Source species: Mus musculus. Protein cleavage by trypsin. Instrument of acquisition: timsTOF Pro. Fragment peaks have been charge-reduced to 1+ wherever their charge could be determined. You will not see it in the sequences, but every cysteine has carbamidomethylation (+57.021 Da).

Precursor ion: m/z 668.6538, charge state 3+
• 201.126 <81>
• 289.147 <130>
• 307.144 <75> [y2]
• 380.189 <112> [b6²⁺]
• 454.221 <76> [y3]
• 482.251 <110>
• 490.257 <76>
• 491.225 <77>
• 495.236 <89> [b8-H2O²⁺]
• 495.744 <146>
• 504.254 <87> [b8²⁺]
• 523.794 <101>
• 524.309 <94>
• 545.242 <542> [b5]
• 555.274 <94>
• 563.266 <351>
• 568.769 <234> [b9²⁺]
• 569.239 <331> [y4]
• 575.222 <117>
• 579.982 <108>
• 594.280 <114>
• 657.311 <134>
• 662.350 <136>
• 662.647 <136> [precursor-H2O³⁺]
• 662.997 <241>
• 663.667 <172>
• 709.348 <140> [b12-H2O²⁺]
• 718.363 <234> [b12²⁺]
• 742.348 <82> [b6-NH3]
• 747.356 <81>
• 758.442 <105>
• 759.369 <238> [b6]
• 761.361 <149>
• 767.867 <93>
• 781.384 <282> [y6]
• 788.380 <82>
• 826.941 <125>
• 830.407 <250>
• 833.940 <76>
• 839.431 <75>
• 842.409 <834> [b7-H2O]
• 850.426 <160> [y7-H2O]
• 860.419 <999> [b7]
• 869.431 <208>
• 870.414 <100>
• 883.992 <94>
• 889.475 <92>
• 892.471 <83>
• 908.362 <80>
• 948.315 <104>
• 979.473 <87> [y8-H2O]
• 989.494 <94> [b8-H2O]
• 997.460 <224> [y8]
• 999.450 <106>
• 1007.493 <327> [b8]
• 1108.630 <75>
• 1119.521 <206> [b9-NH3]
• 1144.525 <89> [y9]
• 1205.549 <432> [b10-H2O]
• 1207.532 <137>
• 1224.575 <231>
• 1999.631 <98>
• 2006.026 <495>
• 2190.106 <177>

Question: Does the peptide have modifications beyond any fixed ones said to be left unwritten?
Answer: Yes, this peptide carries hydroxyisobutyrylation on K6.

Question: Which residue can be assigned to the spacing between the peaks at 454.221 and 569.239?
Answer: The gap amounts to 115.018; the matching residue is aspartate (D) at residue mass 115.027.

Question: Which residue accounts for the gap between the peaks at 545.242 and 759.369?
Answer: The two peaks differ by 214.127; this matches lysine (K) with hydroxyisobutyrylation, residue mass 214.132.

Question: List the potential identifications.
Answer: PMTSQK[hydroxyisobutyryl]TFESLVDFCK, strong, 90%

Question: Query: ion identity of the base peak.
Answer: m/z 860.419 = b7; the first 7 residues (PMTSQKT), charge 1+.

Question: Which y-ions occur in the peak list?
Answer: y2, y3, y4, y6, y8 and y9.

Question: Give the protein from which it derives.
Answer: Hydroxyacyl-coenzyme A dehydrogenase, mitochondrial (Hadh, Q61425), residues 187 to 202.